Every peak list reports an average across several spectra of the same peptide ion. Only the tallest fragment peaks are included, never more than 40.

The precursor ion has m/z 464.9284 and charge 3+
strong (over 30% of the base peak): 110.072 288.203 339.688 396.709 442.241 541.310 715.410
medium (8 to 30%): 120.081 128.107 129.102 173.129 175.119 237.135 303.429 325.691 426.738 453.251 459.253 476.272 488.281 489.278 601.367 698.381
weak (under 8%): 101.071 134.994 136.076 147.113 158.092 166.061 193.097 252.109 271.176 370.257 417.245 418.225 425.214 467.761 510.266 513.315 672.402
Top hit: RAVDVHNLAELR, probability 99%
Elemental formula: C59H101N21O18
Monoisotopic mass: 1391.7633 Da
Protein's organism: Escherichia coli
Ion assignments:
Imm-H	110.07
y1-NH3+	158.09
y1+	175.12
internal-VH	237.14
internal-HN	252.11
y2-NH3+	271.18
y2+	288.20
b6++	339.69
b7++	396.71
y3+	417.25
y7-NH3++	418.23
b4-NH3+	425.21
y7++	426.74
b4+	442.24
b8++	453.25
precursor-NH3+++	459.25
y8-NH3++	467.76
y8++	476.27
y4+	488.28
y4+ isotope	489.28
a5+	513.32
b5+	541.31
y5+	601.37
y6-NH3+	698.38
y6+	715.41

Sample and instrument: In terms of species, the sample is from Escherichia coli. The method of fragmentation was HCD.